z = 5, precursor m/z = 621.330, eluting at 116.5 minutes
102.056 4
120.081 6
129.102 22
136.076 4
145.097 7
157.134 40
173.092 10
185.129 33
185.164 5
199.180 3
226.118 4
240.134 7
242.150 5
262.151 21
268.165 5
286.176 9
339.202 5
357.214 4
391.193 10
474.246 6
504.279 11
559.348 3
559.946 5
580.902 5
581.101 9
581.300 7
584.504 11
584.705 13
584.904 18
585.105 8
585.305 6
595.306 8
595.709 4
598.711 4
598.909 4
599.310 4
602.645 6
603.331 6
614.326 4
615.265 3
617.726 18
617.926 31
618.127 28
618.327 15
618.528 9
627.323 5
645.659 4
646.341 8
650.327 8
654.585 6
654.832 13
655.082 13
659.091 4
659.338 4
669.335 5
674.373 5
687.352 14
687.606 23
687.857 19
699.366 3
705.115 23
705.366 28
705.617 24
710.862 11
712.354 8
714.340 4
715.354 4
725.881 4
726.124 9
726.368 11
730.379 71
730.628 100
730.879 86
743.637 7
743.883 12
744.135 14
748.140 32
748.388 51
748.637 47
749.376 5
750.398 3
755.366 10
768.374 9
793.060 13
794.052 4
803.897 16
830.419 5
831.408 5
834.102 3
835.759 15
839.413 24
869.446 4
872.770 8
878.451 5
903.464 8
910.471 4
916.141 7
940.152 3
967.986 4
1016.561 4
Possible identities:
#1 LATALQKLEEAEKAADESERGMKVIESR	99%
Modified residues: none
Chemical formula: C130H224N38O47S
Calculated mass: 3101.6027 Da
Organism: Homo sapiens
Ion assignments:
y2 262.151
y3 391.193
y4 504.279
y11^2+ 646.341
y12^2+ 710.862
y12^3+ 474.246
y13^2+ 768.374
y14^2+ 803.897
y15^2+ 839.413
y15^3+ 559.946
y16^2+ 903.464
y16^3+ 602.645
y17^2+ 967.986
y17^3+ 645.659
y18^3+ 669.335
y19^3+ 712.354
y20^3+ 755.366
y21^3+ 793.060
y22^3+ 835.759
y23^3+ 878.451
y24^3+ 916.141
y26^5+ 584.504
y27^5+ 598.711
b2 185.129
b3 286.176
b4 357.214
b23^3+ 834.102
b3-H2O 268.165
b4-H2O 339.202
a2 157.134
prec-H2O^5+ 617.726
prec-NH3^5+ 617.926
imm. E 102.056
y26^5+ iso1 584.705
y26^5+ iso2 584.904
y26^5+ iso3 585.105
y27^5+ iso1 598.909
prec-NH3^5+ iso1 618.127
prec-NH3^5+ iso2 618.327
prec-NH3^5+ iso3 618.528

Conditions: The sample derives from Homo sapiens. Recorded for this sample: material: prostate tissue, FFPE radical prostatectomy; extract: whole cell protein extract, FASP digest; method: super-SILAC spike-in, SAX fractionation, Q Exactive. The sample was digested using trypsin. Dissociation method: HCD.